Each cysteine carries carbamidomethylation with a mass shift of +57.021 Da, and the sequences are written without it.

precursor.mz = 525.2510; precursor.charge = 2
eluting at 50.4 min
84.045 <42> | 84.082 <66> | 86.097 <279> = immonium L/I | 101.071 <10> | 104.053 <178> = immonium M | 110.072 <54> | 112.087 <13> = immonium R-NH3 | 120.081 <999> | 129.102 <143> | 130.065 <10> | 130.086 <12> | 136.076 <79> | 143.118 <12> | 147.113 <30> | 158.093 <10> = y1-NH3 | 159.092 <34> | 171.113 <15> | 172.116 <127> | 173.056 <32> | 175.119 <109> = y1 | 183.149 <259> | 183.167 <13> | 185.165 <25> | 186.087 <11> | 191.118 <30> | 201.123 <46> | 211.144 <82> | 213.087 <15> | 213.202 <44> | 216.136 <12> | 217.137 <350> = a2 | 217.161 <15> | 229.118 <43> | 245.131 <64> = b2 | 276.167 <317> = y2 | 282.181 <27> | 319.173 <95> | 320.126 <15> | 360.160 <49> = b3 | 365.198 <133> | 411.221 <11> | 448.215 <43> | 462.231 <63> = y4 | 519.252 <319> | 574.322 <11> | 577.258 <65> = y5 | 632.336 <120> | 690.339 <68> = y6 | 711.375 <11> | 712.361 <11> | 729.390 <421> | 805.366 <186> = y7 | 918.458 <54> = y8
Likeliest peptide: MLDLDADTR [99%]
Mods: none | Molecular formula: C42H72N12O17S | Calculated mass: 1048.4859 Da | Explained intensity: 34% | Cleavages seen: 7 of 8 | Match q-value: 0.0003 | Precursor neutral mass: 1048.487 Da

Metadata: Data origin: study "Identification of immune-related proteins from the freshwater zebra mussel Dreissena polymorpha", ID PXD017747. This one is from Dreissena polymorpha. The peptides result from digestion with trypsin. Instrument = Q Exactive HF.